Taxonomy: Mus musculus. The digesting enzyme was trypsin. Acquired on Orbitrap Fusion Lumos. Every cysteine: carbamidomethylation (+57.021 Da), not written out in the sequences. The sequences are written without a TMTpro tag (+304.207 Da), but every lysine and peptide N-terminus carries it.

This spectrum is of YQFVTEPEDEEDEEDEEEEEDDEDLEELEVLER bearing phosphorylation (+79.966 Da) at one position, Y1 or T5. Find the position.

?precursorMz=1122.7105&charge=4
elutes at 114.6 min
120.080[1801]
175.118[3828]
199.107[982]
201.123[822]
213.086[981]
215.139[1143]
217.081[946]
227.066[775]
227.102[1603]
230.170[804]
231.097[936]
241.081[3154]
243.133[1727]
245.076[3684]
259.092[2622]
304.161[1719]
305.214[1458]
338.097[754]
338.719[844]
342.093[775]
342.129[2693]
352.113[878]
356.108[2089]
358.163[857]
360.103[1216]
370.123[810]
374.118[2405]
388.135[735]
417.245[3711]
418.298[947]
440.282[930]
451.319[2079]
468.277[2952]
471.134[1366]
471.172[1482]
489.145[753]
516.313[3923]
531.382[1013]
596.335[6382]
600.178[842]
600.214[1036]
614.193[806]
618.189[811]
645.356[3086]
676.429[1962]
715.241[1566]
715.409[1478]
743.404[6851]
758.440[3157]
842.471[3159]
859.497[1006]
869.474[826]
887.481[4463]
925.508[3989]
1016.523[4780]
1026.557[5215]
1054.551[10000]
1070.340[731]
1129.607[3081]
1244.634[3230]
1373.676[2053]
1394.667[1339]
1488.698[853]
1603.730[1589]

The modification must be on T5, not on Y1, to fit b2 at 596.335, b3 at 743.404 and b4 at 842.471. The location is T5: YQFVT(ph)EPEDEEDEEDEEEEEDDEDLEELEVLER.

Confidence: 99%
Peak labels: {"120.080": "imm(F)", "175.118": "y1", "199.107": "internal-EP-28", "215.139": "internal-LE-28", "217.081": "internal-ED-28", "227.066": "internal-ED-18", "227.102": "internal-EP", "231.097": "internal-EE-28", "241.081": "internal-EE-18", "243.133": "internal-LE", "245.076": "internal-ED", "259.092": "internal-EE", "304.161": "y2", "305.214": "whole tag", "342.093": "internal-EDD-18", "342.129": "internal-PED", "356.108": "internal-EDE-18", "358.163": "internal-EDL", "360.103": "internal-EDD", "370.123": "internal-EEE-18", "374.118": "internal-EDE", "388.135": "internal-EEE", "417.245": "y3", "440.282": "a1", "468.277": "b1", "471.172": "internal-EPED", "489.145": "internal-DEED", "516.313": "y4", "596.335": "b2", "600.214": "internal-PEDEE", "645.356": "y5", "715.241": "internal-PEDEED", "715.409": "a3", "743.404": "b3", "758.440": "y6", "842.471": "b4", "869.474": "y7-18", "887.481": "y7", "925.508": "b5-98", "1016.523": "y8", "1054.551": "b6-98", "1129.607": "y9", "1244.634": "y10", "1373.676": "y11", "1488.698": "y12", "1603.730": "y13"}